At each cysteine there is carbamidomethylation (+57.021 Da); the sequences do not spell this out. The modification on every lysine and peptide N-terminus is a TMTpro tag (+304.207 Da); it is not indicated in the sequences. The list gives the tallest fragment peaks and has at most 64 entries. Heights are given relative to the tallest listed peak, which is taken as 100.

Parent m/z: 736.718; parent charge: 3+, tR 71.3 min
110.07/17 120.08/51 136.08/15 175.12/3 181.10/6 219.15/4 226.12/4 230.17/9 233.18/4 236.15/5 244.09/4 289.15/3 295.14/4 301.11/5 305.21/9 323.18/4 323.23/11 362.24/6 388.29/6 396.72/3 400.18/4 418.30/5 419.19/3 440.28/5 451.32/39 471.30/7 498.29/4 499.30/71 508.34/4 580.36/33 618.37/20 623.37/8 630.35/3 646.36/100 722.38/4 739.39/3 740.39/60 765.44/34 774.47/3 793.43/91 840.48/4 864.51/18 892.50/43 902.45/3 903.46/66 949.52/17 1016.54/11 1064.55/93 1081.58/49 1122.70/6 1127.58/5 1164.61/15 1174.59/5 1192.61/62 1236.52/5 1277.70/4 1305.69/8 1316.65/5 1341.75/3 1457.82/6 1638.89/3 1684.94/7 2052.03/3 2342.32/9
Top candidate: GHFFVGDQIYCEK - 99%
PTMs: only the fixed ones | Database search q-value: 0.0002 | Species: Rattus norvegicus | Observed mass: 2207.132 Da | Order not shown by the fragments: none
Fragment assignments:
110.07: imm. H
120.08: imm. F
136.08: imm. Y
244.09: DQ internal
295.14: FF internal
301.11: GDQ internal
305.21: whole tag
362.24: b1
400.18: VGDQ internal
419.19: FVGD internal
451.32: y1
471.30: a2
499.30: b2
580.36: y2
618.37: a3
646.36: b3
722.38: y3-18
740.39: y3
765.44: a4
793.43: b4
864.51: a5
892.50: b5
903.46: y4
949.52: b6
1016.54: y5
1064.55: b7
1127.58: y6-17
1164.61: a8
1174.59: b8-18
1192.61: b8
1277.70: a9
1305.69: b9
1316.65: y8

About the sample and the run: Sample origin: Rattus norvegicus. Sample conditions: material: hippocampus; time: young adult (8 weeks old at start); tmt mix: ethanol gavage and water gavage rats; fraction: 6. Peptides were generated by digestion with trypsin. Run on Q Exactive HF.